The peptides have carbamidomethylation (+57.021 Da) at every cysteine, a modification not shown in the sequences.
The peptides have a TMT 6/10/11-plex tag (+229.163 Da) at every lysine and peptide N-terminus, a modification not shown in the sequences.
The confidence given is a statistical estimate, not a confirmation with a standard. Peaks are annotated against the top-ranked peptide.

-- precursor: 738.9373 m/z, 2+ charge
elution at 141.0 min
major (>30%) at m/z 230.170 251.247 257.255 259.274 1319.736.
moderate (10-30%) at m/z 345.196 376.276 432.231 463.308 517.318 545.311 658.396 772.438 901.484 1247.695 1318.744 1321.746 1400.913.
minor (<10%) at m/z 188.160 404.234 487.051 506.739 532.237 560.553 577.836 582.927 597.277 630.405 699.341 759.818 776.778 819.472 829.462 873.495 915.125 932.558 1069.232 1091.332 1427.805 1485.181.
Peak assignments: y1 376.28, y2 463.31, y5 819.47, y6 932.56, b1 345.20, b2 432.23, b3 545.31, b4 658.40, b5 772.44, b6 901.48, a2 404.23, a3 517.32, a4 630.41, whole tag 230.17
Best hit: DSLLNELSK
Confidence in the match: very high
Mods: only the fixed ones
Chemical formula: C59[13C]8H115N13[15N]2O21
Calculated monoisotopic mass: 1475.8601 Da
Order not fixed by the main ion series: none

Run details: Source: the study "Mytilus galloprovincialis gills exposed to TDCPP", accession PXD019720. Species of origin: Mytilus galloprovincialis. Sample details: run type: fraction series; material: gills; mixed conditions: control, solvent control (acetone) and TDCPP 10 µg/L at 7 and 28 days; extract: high pH reversed-phase peptide fraction; fraction: fraction 4. Enzyme used for proteolysis: trypsin. Run on LTQ Orbitrap Elite.